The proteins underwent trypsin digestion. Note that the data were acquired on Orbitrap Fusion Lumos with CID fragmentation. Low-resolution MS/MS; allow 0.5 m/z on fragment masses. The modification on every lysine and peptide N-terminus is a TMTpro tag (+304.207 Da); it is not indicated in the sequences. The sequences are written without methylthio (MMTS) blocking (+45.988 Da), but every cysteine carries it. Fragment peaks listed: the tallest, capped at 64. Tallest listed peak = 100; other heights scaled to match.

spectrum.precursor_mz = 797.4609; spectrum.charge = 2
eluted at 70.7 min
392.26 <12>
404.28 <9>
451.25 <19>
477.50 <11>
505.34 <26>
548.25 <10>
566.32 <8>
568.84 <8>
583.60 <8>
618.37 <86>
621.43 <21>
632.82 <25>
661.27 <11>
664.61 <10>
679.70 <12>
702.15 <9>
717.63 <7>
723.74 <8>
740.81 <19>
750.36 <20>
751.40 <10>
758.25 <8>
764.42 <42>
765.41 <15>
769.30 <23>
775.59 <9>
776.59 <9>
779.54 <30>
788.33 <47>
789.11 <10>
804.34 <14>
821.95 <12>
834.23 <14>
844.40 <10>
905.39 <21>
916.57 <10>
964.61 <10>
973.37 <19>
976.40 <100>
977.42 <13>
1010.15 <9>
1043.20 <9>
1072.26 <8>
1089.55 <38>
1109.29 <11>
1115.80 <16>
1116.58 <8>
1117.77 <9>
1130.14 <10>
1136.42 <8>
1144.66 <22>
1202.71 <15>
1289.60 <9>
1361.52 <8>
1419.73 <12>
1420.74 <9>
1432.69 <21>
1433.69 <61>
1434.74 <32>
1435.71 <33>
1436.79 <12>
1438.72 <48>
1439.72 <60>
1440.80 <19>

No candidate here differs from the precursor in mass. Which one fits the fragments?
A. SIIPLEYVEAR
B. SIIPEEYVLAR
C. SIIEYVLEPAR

Which one? B, SIIPEEYVLAR. Matched b and y ion counts: 7 for A, 12 for B and 7 for C.

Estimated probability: 0.99
Peak labels:
m/z 392.26: b1
m/z 505.34: b2
m/z 618.37: b3
m/z 621.43: y5
m/z 750.36: y6
m/z 751.40: y6+i
m/z 788.33: precursor-H2O^2
m/z 844.40: b5
m/z 973.37: b6
m/z 976.40: y8
m/z 977.42: y8+i
m/z 1089.55: y9
m/z 1136.42: b7
m/z 1202.71: y10
m/z 1419.73: b10
m/z 1420.74: b10+i